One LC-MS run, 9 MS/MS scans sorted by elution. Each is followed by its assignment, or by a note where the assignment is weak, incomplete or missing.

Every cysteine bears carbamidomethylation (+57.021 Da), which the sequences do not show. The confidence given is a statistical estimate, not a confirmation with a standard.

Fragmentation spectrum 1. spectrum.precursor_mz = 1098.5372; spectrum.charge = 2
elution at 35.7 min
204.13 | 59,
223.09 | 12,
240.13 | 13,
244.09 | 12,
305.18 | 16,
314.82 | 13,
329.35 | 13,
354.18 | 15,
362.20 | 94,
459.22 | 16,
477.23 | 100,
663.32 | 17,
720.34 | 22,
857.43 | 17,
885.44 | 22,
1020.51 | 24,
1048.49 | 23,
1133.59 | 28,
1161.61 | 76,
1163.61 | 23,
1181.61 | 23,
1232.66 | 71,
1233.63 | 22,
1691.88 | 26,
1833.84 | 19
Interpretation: RMQAAGAQAYLVNTGWN[Deamidated]GTGK picked at isotope +1, high
Residues the ladder does not order: R1-A9, L11-T14, G20-K21
Identified fragments: 477.23: y5, 362.20: y4, 204.13: y2, 1020.51: a10, 1048.49: b10, 885.44: b9, 720.34: y7, 1833.84: b17, 663.32: y6, 459.22: y5-H2O, 305.18: y3

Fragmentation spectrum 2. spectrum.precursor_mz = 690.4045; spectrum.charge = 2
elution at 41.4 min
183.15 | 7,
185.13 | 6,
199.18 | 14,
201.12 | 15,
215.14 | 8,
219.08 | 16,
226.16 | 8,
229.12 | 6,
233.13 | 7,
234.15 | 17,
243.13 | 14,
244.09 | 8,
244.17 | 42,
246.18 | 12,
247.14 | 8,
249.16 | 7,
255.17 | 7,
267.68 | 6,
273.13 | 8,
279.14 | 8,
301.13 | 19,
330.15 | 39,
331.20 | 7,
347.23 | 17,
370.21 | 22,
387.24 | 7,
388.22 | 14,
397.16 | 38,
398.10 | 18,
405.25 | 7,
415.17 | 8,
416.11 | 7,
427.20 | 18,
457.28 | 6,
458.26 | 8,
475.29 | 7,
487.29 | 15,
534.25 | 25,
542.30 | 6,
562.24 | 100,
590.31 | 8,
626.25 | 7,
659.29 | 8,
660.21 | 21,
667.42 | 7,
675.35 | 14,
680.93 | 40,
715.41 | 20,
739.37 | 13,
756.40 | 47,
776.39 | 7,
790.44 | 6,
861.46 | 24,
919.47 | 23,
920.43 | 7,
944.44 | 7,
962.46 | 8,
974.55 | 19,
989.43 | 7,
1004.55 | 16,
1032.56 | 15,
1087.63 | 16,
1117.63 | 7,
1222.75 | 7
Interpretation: KYLLASLDQSLK picked at isotope +1, very high
Residues the ladder does not order: K1-Y2, S6-L7, S10-K12
Identified fragments: 861.46: y8, 974.55: y9, 347.23: y3, 1087.63: y10, 1032.56: b9, 388.22: b3-NH3, 590.31: y5, 458.26: y4-NH3, 475.29: y4, 387.24: b3-H2O, 405.25: b3, 790.44: y7, 457.28: y4-H2O

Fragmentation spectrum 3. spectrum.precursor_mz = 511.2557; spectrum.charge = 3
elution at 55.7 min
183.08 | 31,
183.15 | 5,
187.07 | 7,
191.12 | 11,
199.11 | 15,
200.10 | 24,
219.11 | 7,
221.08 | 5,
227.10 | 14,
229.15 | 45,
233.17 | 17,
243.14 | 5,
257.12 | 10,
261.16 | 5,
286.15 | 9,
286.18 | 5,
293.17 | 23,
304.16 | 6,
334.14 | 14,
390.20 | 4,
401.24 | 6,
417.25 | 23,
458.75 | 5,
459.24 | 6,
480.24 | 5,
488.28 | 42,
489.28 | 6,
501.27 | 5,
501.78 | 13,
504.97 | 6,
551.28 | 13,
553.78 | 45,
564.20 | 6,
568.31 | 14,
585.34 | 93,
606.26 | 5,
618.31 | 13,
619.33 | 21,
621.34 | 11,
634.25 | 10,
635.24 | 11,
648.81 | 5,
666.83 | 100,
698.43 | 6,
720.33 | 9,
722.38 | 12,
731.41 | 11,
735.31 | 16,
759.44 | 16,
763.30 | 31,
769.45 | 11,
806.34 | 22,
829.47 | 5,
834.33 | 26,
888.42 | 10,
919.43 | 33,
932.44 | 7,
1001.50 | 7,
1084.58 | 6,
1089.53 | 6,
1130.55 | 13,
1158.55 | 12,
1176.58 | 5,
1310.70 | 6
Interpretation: AQPEWEALPAIER with a sodium ion in place of a proton (+21.982 Da) (unlocalised), high
Identified fragments: 666.83: y11++, 585.34: y5, 488.28: y4, 183.08: b2-NH3, 763.30: b6, 834.33: b7, 200.10: b2, 417.25: y3, 293.17: y5++, 806.34: a7, 735.31: a6, 568.31: y5-NH3, 618.31: y10++, 769.45: y7, 634.25: b5, 286.15: y2-H2O, 304.16: y2, 698.43: y6, 1084.58: y9, 606.26: a5, 243.14: internal IE

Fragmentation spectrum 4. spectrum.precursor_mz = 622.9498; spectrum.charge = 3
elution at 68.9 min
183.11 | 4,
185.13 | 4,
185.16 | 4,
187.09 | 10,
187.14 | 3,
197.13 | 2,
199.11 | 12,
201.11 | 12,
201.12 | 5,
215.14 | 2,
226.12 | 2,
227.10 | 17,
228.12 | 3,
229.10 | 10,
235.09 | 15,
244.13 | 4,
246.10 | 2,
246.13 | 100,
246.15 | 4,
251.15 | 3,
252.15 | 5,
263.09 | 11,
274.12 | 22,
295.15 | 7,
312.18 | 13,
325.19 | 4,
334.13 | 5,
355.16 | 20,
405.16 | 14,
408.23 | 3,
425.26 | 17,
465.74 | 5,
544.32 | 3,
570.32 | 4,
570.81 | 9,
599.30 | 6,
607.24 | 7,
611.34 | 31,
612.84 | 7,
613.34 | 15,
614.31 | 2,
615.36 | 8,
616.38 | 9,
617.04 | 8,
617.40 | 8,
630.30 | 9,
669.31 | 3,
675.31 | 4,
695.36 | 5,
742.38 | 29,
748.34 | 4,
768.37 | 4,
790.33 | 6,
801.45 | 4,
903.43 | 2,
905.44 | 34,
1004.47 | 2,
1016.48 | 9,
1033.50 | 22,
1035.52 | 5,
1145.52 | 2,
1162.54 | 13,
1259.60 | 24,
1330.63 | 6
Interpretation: CIMMAPEQYMWLHR picked at isotope +1, very high
Residues the ladder does not order: C1-I2, H13-R14
Identified fragments: 246.13: a2, 905.44: y6, 611.34: y4, 742.38: y5, 1259.60: y9, 1033.50: y7, 274.12: b2, 355.16: internal PEQ, 227.10: internal PE, 425.26: y3, 235.09: internal MM-CO, 405.16: b3, 312.18: y2, 1162.54: y8, 199.11: internal PE-CO, 263.09: internal MM, 630.30: y9++, 1016.48: y7-NH3, 295.15: y2-NH3, 607.24: b5, 1330.63: y10, 334.13: internal MMA, 408.23: y3-NH3, 251.15: internal LH, 1145.52: y8-NH3

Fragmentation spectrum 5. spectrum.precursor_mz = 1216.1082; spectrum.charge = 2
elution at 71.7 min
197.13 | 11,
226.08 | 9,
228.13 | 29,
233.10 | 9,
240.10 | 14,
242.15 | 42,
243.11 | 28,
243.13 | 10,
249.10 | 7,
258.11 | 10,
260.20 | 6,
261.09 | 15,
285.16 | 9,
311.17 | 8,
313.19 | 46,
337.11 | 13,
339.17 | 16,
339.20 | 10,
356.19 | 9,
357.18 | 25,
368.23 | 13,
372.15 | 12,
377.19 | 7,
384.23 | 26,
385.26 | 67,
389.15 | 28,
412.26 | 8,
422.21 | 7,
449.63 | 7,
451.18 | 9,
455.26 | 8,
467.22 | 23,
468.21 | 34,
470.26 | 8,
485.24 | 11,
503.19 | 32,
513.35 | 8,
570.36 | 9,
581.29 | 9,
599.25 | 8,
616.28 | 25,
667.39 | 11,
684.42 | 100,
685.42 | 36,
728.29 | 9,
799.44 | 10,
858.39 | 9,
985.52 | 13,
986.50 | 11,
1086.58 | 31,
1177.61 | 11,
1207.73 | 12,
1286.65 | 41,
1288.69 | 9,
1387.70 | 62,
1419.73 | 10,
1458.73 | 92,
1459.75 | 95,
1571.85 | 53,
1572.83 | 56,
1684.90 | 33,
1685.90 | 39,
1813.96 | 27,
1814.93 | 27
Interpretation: MEQNLELLATAETWDNGKPIR picked at isotope +2, very high
Residues the ladder does not order: M1-E2, A11-E12, P19-R21
Identified fragments: 684.42: y6, 1458.73: y13, 385.26: y3, 1387.70: y12, 1286.65: y11, 1685.90: y15 isotope, 1684.90: y15, 503.19: b4, 1086.58: y9, 228.13: internal NL, 243.11: internal QN, 389.15: b3, 1813.96: y16, 357.18: internal NLE, 616.28: b5, 339.17: internal NLE-H2O, 261.09: b2, 240.10: internal EQ-H2O, 985.52: y8, 368.23: y3-NH3, 372.15: internal EQN, 667.39: y6-NH3, 799.44: y7, 258.11: internal EQ, 243.13: internal LE, 233.10: a2, 570.36: y5, 356.19: internal QNL, 858.39: b7, 728.29: b6-NH3, 470.26: internal NLEL, 513.35: y4, 599.25: b5-NH3

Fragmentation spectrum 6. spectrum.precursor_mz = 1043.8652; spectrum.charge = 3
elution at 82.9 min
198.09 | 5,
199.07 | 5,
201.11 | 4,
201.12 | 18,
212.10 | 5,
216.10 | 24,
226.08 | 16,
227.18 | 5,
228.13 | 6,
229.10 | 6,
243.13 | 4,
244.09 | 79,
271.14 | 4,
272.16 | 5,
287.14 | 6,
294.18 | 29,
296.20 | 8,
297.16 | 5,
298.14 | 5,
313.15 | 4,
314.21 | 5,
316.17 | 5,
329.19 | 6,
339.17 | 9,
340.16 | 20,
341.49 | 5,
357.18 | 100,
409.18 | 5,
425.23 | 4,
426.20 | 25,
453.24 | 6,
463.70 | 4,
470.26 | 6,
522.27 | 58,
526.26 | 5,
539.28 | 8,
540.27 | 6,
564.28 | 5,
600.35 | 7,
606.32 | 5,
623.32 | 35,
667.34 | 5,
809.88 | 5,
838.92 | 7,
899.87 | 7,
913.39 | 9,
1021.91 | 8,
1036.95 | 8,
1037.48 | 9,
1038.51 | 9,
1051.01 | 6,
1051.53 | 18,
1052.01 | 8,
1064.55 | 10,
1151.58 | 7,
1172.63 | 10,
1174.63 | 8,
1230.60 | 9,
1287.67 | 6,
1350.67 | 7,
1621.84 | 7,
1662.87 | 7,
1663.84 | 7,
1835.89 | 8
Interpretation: NELLSLAAQSPDQVTGVRPNGLEDTPMFK picked at isotope +2, low or NELLSLAAQSPDQVTGVRPN[Deamidated]GLEDTPMFK picked at isotope +1, very low
The extra dalton could be deamidation or an isotope peak.
Identified fragments (first sequence): 357.18: b3, 244.09: b2, 522.27: y4, 623.32: y5, 294.18: y2, 216.10: a2, 201.12: internal LS, 226.08: b2-H2O, 339.17: b3-H2O, 1037.48: y9, 1230.60: y11-H2O, 539.28: b5-H2O, 296.20: internal LLS-H2O, 1350.67: b13-NH3, 1051.01: y19++, 453.24: b4-NH3, 229.10: internal PM, 287.14: internal AQS, 540.27: b5-NH3, 228.13: internal QV, 329.19: a3, 470.26: b4, 212.10: internal PN, 272.16: internal SLA, 227.18: internal LL, 314.21: internal LLS, 313.15: internal QSP, 243.13: internal EL, 271.14: internal AAQ, 425.23: y3, 201.11: internal PM-CO

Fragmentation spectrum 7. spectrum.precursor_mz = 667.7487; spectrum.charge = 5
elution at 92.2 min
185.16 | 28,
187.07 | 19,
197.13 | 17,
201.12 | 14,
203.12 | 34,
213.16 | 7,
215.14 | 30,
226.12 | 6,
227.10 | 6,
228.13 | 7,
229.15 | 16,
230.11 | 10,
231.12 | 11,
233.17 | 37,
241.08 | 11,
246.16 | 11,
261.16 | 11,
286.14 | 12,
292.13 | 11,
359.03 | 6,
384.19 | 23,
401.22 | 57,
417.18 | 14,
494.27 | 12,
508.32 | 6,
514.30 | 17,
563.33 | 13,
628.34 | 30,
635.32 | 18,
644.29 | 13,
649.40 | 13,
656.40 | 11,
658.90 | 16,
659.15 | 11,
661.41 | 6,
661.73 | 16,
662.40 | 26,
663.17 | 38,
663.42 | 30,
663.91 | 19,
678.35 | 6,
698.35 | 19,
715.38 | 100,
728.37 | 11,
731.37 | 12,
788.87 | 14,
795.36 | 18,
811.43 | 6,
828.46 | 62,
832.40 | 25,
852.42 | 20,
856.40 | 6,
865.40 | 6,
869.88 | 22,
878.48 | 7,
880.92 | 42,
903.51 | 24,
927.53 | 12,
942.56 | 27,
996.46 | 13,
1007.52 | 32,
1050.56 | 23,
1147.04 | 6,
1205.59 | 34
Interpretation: LVSVHINDEPWTAWKEEEGALVISNLPER picked at isotope +3, high
Residues the ladder does not order: L1-V2, S3-I6, N7-D8, P10-L21, P27-R29
Identified fragments: 715.38: y6, 828.46: y7, 401.22: y3, 1007.52: b9, 628.34: y5, 185.16: a2, 384.19: y3-NH3, 698.35: y6-NH3, 514.30: y4, 649.40: b6, 927.53: y8, 213.16: b2, 878.48: b8, 811.43: y7-NH3

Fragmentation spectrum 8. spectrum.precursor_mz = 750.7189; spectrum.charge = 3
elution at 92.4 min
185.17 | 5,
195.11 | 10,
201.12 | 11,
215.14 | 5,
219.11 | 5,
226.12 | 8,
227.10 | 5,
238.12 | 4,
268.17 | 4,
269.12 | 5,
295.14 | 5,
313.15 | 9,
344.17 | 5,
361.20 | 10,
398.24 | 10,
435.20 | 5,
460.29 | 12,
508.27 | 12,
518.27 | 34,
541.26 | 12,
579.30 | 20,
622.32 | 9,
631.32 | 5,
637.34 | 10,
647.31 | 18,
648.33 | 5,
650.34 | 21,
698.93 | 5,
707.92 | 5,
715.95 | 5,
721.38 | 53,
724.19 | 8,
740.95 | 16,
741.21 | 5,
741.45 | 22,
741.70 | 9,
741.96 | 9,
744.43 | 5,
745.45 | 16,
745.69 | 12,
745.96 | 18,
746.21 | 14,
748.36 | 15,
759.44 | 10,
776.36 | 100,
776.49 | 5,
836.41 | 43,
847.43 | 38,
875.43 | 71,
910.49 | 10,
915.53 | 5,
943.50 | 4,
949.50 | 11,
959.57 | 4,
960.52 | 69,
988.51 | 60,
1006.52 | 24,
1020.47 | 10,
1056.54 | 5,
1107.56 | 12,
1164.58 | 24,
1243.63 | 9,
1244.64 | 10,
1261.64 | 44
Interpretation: RFVDEEVLPGTGLDAAAFWR picked at isotope +1, very high
Residues the ladder does not order: R1-D4, W19-R20
Identified fragments: 776.36: b6, 875.43: b7, 960.52: a8, 988.51: b8, 721.38: y6, 1261.64: y12, 836.41: y7, 847.43: a7, 518.27: b4, 1164.58: y11, 1006.52: y9, 650.34: y5, 579.30: y4, 647.31: b5, 748.36: a6, 1107.56: y10, 508.27: y3, 541.26: internal PGTGLD, 949.50: y8, 1244.64: b11 isotope, 361.20: y2, 313.15: internal PGTG, 622.32: b11++, 1243.63: b11, 219.11: internal AF, 631.32: y12++, 344.17: y2-NH3

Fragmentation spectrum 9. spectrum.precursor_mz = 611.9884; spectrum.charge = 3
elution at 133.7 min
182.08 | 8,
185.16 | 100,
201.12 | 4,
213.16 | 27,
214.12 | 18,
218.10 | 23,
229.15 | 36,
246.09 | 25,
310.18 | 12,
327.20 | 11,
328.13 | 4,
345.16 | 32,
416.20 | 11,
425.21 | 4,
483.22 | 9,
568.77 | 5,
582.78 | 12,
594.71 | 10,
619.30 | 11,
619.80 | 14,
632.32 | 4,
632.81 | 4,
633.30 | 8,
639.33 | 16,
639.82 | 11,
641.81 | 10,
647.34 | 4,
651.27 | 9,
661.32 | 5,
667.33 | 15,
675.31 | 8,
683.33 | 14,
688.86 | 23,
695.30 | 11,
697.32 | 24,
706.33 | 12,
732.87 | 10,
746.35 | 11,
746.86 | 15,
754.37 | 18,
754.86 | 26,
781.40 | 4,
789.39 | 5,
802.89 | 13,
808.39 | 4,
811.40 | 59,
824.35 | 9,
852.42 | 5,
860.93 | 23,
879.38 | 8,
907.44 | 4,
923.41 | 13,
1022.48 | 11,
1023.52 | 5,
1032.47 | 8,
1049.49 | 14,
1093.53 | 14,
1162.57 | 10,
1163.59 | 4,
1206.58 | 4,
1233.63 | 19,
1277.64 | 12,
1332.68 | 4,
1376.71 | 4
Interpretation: IVNMVALAVVEAQTQPL with a calcium ion in place of two protons (+37.947 Da); the site is not settled, high
Identified fragments: 185.16: a2, 229.15: y2, 345.16: internal VNM, 213.16: b2, 1093.53: y10, 923.41: y8, 310.18: b3-NH3, 1277.64: y12, 1022.48: y9, 416.20: internal NMVA, 327.20: b3, 824.35: y7, 1206.58: y11, 1376.71: b13

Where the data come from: Experimental condition: organism: Escherichia coli prey with Bdellovibrio bacteriovorus predator; strain: B. bacteriovorus HD100 Δbd0875 on E. coli S17-1; material: empty bdelloplasts enriched by Percoll gradient; genotype: predator deletion of bd0875 (MIDAS adhesin). Proteins were subjected to digestion with trypsin. Setup: Q Exactive, HCD.